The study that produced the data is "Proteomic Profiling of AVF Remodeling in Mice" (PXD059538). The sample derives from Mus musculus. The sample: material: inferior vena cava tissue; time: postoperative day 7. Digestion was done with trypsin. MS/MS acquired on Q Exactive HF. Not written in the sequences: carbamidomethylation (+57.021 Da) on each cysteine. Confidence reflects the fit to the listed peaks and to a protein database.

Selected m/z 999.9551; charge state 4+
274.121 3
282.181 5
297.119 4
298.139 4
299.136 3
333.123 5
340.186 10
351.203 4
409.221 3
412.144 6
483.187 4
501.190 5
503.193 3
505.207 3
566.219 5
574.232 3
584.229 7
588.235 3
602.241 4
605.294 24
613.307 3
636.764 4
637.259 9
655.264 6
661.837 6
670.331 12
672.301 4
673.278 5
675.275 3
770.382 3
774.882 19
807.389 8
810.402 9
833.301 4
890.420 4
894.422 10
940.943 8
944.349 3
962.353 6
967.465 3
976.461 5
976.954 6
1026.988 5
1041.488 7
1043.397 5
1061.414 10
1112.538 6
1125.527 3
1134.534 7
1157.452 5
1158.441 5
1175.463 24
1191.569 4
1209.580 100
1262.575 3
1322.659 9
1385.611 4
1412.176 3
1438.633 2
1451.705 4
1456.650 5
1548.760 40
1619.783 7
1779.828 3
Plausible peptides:
1) EGQDATACEVNPLACLSQTATCAPEIPAFSHGGFAYR (0.99)
Matched intensity: 90%
Backbone bonds with an ion: 26 of 36
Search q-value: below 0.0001
Residues whose order the peaks leave open: E1-A5, P12-L13, C15-L16, S17-Q18, G33-F34, A35-R37
Marked peaks:
1209.580	y(11)
1548.760	y(14)
605.294	y(11)^2
1175.463	b(11)
774.882	y(14)^2
670.331	y(6)
340.186	PEI internal
894.422	y(8)
1061.414	b(10)
810.402	y(15)^2
1322.659	y(12)
807.389	y(7)
940.943	y(17)^2
584.229	b(6)-H2O
1619.783	y(15)
1041.488	y(9)
1134.534	y(21)^2
1112.538	y(10)
661.837	y(12)^2
412.144	b(4)-H2O
962.353	b(9)
655.264	b(7)-H2O
501.190	b(5)
1158.441	b(11)-NH3
333.123	TAC internal
1026.988	y(19)^2
673.278	b(7)
1043.397	b(10)-H2O
282.181	PLA internal
1456.650	b(14)
976.461	y(18)^2
1157.452	b(11)-H2O
890.420	y(16)^2
483.187	b(5)-H2O
602.241	b(6)
1451.705	y(13)
833.301	b(8)
298.139	APE internal
297.119	b(3)-H2O
1385.611	b(13)
1191.569	y(11)-H2O
274.121	CL internal
1779.828	y(16)
967.465	y(18)-H2O^2
944.349	b(9)-H2O
1262.575	y(23)-NH3^2
613.307	y(5)
1125.527	y(21)-H2O^2
409.221	y(3)
503.193	CEVN internal
1438.633	b(14)-H2O